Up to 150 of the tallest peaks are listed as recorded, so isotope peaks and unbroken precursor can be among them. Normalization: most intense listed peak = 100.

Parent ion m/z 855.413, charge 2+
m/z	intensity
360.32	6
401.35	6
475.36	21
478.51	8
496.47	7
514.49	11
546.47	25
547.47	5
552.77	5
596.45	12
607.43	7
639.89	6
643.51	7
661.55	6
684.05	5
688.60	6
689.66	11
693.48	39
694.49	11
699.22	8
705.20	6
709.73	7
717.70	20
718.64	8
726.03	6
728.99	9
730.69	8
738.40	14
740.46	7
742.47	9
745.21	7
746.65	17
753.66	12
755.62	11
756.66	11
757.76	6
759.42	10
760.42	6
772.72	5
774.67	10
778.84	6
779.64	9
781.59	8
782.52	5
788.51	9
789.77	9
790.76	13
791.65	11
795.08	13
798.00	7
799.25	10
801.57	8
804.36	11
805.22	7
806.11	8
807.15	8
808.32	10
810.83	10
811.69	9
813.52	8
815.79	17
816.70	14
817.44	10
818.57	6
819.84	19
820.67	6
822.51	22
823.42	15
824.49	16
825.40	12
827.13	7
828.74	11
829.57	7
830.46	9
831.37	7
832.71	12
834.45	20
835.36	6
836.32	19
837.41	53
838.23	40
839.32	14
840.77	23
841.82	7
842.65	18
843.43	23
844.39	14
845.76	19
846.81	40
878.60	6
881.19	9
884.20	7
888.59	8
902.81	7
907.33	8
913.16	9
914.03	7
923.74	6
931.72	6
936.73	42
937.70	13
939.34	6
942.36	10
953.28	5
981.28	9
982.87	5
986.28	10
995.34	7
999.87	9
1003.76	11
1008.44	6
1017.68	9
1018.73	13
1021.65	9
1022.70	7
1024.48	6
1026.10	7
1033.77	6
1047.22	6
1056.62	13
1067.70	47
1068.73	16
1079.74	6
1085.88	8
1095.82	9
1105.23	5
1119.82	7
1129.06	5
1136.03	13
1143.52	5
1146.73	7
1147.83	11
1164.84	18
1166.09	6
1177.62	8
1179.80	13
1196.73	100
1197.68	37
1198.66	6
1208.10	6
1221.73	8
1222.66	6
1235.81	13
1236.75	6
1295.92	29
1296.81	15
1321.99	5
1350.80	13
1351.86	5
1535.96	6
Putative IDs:
* LSTLVEMNEFADNAR: 99%
Modified residues: none; Elemental formula: C72H116N20O26S; Monoisotopic mass: 1708.8090 Da; Explained intensity: 37%; Backbone bonds with an ion: 12 of 14; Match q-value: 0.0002; Precursor neutral mass: 1708.811 Da; Stretches of unproven order: T3-L4, N13-A14
Peak annotations:
y3 360.32
y4 475.36
b5-H2O 496.47
b5 514.49
y5 546.47
y5 iso1 547.47
b6 643.51
y6 693.48
y6 iso1 694.49
y13++ 755.62
b7-H2O 756.66
b7-H2O iso1 757.76
b7 774.67
y14++ 799.25
y7 822.51
y7 iso1 823.42
prec-H2O++ 846.81
b8 888.59
y8 936.73
y8 iso1 937.70
b9 1017.68
y9 1067.70
y9 iso1 1068.73
b10-H2O 1146.73
b10-NH3 1147.83
b10 1164.84
y10 1196.73
y10 iso1 1197.68
b11 1235.81
b11 iso1 1236.75
y11 1295.92
y11 iso1 1296.81
b12 1350.80
b12 iso1 1351.86
b14 1535.96

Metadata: Species sampled: Selaginella moellendorffii. enzyme=trypsin. The spectra were recorded on Orbitrap Fusion Lumos. Fragments were measured at unit resolution, so match them within 0.5 m/z.